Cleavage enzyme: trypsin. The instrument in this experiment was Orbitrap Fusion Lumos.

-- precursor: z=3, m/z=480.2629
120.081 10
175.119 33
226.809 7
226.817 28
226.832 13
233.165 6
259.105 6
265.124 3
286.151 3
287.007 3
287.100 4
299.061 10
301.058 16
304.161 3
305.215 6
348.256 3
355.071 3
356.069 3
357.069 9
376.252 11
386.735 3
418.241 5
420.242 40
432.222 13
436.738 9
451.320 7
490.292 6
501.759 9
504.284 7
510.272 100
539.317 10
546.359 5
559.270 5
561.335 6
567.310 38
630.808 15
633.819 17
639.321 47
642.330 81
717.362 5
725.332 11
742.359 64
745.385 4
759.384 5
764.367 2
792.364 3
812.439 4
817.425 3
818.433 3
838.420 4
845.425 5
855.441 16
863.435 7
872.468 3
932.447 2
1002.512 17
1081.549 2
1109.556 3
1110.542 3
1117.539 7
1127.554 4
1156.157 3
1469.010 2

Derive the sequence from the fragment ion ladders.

Precursor (3+) at m/z 480.2629: neutral mass 1437.767 Da.

Stepping through the y ions from the C-terminus, beginning from water plus a proton (19.018):
y1 175.119: +156.101 = R
y2 304.161: +129.042 = E
y3 432.222: +128.061 = Q
y? 759.384: +327.162 = an unassigned stretch
y? 872.468: +113.084 = L/I
From the last y ion to the whole peptide (MH+): 566.31 = a gap that could be D + F, or M + M, after taking off the terminal +304.21

The b series is read from the N-terminus and starts from a proton (1.007):
b1 420.242: +419.235 = D with the terminal +304.21
b2 567.310: +147.068 = F

That gives [+304.2071]-DFL(327.162 Da)QER; these steps do not settle the rest. Leu and Ile weigh the same, so both are written L.

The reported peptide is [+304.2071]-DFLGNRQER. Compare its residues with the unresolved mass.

GNR weighs 327.166, for the gap of 327.162.
Peptide mass: 1437.765 Da (calculated).

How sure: very strong, 99%
Marked peaks: 120.08: F immonium, 175.12: y1, 286.15: y2-H2O, 304.16: y2, 305.22: tag ion, 420.24: b1, 432.22: y3, 436.74: y7^2, 501.76: y8-NH3^2, 504.28: b6^2, 510.27: y8^2, 539.32: a2, 567.31: b2, 742.36: y6-NH3, 759.38: y6, 855.44: y7-NH3, 872.47: y7, 1002.51: y8-NH3